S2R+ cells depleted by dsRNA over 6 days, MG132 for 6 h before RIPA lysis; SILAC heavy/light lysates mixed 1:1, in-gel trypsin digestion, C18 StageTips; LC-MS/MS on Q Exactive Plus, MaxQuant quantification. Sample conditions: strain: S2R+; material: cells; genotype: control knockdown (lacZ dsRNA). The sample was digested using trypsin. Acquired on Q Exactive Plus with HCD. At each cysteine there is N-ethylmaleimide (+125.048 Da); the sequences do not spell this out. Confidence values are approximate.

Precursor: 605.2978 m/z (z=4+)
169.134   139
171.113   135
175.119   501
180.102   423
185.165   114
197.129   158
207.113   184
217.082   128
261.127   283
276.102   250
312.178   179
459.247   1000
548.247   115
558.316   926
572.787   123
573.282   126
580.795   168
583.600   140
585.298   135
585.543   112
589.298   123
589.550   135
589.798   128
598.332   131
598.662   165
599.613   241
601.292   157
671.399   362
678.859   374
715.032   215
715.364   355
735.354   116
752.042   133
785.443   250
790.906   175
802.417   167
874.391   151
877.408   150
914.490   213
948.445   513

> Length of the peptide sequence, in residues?
It has 20 residues.

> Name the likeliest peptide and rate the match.
M(+15.99)QGSEFHKTPVVM(+15.99)ENLVFHR
How sure: 0.99

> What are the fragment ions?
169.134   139 PV-CO internal
171.113   135 ?
175.119   501 y1
180.102   423 ?
185.165   114 ?
197.129   158 PV internal
207.113   184 ?
217.082   128 SE internal
261.127   283 ?
276.102   250 b2
312.178   179 y2
459.247   1000 y3
548.247   115 ?
558.316   926 y4
572.787   123 ?
573.282   126 ?
580.795   168 y9++
583.600   140 ?
585.298   135 ?
585.543   112 ?
589.298   123 prec-CH4SO++++
589.550   135 prec-CH4SO++++ M+1
589.798   128 prec-CH4SO++++ M+2
598.332   131 ?
598.662   165 ?
599.613   241 ?
601.292   157 ?
671.399   362 y5
678.859   374 y11++
715.032   215 y18+++
715.364   355 y18+++ M+1
735.354   116 ?
752.042   133 ?
785.443   250 y6
790.906   175 ?
802.417   167 ?
874.391   151 b15++
877.408   150 ?
914.490   213 y7
948.445   513 ?

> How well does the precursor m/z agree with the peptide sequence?
The error is 0.0 ppm, given a calculated m/z of 605.2978.